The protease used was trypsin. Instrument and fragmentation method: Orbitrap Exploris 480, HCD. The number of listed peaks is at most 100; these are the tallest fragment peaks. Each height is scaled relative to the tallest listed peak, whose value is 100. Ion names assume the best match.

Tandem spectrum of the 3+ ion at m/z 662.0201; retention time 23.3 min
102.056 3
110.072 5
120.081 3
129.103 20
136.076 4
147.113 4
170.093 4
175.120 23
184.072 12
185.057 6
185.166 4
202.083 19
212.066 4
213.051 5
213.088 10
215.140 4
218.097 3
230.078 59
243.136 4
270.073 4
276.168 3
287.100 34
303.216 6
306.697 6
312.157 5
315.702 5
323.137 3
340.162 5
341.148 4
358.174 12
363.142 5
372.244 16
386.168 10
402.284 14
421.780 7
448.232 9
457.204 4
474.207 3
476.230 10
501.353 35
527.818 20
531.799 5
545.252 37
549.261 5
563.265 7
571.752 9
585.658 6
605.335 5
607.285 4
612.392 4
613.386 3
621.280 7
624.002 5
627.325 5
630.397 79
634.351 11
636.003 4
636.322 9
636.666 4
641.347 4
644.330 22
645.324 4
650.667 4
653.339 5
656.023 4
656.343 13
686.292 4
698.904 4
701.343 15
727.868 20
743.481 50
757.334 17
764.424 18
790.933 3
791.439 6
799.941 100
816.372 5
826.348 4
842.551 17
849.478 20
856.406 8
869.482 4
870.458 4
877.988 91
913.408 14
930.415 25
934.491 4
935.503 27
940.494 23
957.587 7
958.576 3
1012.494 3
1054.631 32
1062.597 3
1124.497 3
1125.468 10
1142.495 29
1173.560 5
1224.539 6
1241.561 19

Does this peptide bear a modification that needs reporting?
No, none.

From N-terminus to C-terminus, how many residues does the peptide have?
It contains 18 residues.

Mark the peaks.
175.120: y1
303.216: y2
402.284: y3
501.353: y4
630.397: y5
315.702: y5^2
743.481: y6
372.244: y6^2
842.551: y7
421.780: y7^2
957.587: y8
1054.631: y9
527.818: y9^2
698.904: y12^2
764.424: y13^2
799.941: y14^2
849.478: y15^2
877.988: y16^2
585.658: y16^3
935.503: y17^2
624.002: y17^3
230.078: b2
287.100: b3
386.168: b4
457.204: b5
930.415: b9
1142.495: b11
571.752: b11^2
1241.561: b12
621.280: b12^2
612.392: y5-H2O
306.697: y5-H2O^2
790.933: y14-H2O^2
869.482: y16-NH3^2
212.066: b2-H2O
213.051: b2-NH3
270.073: b3-NH3
1125.468: b11-NH3
1224.539: b12-NH3
202.083: a2
358.174: a4
656.343: prec-NH3^3
213.088: int(DP)
215.140: int(IE-CO)
243.136: int(IE)
312.157: int(PDV)
102.056: imm. E

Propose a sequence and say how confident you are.
1) NDGVAMRADPDVIEVVKR [0.99]